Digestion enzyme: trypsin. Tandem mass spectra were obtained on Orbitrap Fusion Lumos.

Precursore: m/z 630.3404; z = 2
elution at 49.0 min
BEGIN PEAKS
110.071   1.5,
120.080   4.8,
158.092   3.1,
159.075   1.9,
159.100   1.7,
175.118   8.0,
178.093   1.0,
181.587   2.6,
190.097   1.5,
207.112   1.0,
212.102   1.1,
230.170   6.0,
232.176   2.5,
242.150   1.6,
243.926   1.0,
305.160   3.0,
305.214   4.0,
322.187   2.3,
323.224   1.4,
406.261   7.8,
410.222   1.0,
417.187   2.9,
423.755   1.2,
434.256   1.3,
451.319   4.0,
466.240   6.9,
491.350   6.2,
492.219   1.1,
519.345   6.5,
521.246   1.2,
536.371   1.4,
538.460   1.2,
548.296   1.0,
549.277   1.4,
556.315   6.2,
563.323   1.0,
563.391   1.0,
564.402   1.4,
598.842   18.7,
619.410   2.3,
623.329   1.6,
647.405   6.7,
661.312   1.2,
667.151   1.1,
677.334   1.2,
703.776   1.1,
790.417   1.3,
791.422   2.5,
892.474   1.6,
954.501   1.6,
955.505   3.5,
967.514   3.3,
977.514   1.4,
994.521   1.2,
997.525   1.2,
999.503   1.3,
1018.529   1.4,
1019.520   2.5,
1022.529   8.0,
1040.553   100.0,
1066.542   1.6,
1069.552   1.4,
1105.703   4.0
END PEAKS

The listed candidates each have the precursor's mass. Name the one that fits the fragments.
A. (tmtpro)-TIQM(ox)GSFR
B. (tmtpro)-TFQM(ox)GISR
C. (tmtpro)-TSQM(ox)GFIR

A fits best. Counting the matched b and y ions gives 6 for A, 2 for B and 2 for C.

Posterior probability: 0.99
Fragment ions: 120.080 [Imm-F]; 158.092 [y1-NH3]; 175.118 [y1]; 305.160 [y2-NH3]; 305.214 [cleaved tag]; 322.187 [y2]; 406.261 [b1]; 466.240 [y4]; 491.350 [a2]; 519.345 [b2]; 549.277 [y5-CH4SO]; 619.410 [a3]; 647.405 [b3]; 677.334 [y6-CH4SO]; 790.417 [y7-CH4SO]